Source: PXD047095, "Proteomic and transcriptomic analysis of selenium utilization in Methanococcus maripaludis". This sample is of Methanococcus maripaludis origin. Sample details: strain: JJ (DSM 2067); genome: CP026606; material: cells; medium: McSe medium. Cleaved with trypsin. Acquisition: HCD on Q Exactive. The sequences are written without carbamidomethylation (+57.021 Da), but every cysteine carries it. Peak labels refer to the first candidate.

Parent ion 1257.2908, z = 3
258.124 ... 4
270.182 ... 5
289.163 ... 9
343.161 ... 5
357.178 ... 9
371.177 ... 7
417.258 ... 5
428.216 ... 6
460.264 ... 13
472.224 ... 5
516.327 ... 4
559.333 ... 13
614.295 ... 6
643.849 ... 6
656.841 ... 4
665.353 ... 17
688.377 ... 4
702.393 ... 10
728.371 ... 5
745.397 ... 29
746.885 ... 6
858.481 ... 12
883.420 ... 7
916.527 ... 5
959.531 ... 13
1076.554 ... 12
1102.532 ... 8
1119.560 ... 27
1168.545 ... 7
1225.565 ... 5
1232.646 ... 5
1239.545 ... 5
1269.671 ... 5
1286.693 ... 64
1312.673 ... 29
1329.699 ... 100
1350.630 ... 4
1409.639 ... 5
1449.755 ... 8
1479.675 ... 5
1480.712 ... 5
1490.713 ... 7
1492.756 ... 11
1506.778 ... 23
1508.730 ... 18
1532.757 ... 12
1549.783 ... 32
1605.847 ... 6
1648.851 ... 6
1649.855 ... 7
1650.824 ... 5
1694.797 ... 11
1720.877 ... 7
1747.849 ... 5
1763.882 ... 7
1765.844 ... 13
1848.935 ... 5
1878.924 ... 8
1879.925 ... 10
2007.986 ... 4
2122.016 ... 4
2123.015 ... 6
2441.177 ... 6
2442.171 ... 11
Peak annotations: y_2 +NR = 289.163; y_3 +K[+43.0058] = 460.264; y_4 +V = 559.333; y_5 +E = 688.377; y_6 +G = 745.397; y_7 +L = 858.481; y_8 +T = 959.531; y_9 +C = 1119.560; y_10 +I = 1232.646; y_11 +P = 1329.699; y_11++ = 665.353; y_12 +Y = 1492.756; y_12++ = 746.885; y_13 +G = 1549.783; y_14 +V = 1648.851; y_15 +D = 1763.882; b_3 +GIV = 270.182; b_11 = 1168.545; b_12 +G = 1225.565; b_15 +PSV = 1508.730; b_16 +W = 1694.797; b_17 +A = 1765.844; b_17++ = 883.420; b_18 +L = 1878.924; b_20 +QD = 2122.016; b_23 +VGY = 2441.177; y_6-NH3 = 728.371; y_9-NH3 = 1102.532; y_11-NH3 = 1312.673; y_11-NH3++ = 656.841; y_13-NH3 = 1532.757; b_15-H2O = 1490.713; int. WA = 258.124; int. QDV = 343.161; int. LQD = 357.178; int. PIC = 371.177; int. ALQD = 428.216; int. PICT = 472.224; y_14 isotope = 1649.855; b_18 isotope = 1879.925; b_20 isotope = 2123.015; b_23 isotope = 2442.171
Assignment: GIVSNTAEVCHGPSVWALQDVGYPICTLGEVK[+43.0058]NR (good)
Formula: C163H257N47O52S2
Cleavages seen: 21 of 33
Order taken from the database: G1-V3, S4-H11, P13-V15, N33-R34